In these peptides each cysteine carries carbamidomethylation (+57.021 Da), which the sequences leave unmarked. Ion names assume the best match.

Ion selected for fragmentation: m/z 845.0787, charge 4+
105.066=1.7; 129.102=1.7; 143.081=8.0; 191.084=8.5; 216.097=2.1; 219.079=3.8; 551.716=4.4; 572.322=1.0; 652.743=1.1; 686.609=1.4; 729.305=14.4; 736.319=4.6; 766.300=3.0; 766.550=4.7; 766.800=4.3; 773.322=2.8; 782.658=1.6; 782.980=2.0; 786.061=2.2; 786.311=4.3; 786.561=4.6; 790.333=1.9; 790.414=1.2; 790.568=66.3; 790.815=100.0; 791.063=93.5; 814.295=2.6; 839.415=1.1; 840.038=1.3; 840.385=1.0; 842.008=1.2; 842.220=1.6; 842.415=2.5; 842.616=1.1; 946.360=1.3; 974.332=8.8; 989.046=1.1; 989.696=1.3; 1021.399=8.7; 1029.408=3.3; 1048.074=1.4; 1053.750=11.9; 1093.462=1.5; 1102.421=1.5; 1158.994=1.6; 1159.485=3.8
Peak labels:
y6	814.295
y8	1102.421
y8(2+)	551.716
y10(2+)	652.743
y17(2+)	1093.462
y17(3+)	729.305
y22(3+)	946.360
y23(3+)	989.046
y24(3+)	1021.399
y24(4+)	766.300
y25(3+)	1053.750
y25(4+)	790.568
b2	219.079
a2	191.084
y24(4+) M+1	766.550
y24(4+) M+2	766.800
y25(4+) M+1	790.815
y25(4+) M+2	791.063
Putative IDs:
1) SMPPQCSCEDIRLN[Deamidated]SCHSDCKSCMCTR | moderate
2) SMPPQ[Deamidated]CSCEDIRLNSCHSDCKSCMCTR | very low

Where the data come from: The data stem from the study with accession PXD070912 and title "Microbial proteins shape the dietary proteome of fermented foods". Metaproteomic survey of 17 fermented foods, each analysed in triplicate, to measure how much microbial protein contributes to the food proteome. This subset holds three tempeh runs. The protein sample was treated with trypsin for digestion. Spectra were acquired by HCD fragmentation; the instrument was Orbitrap Exploris 480.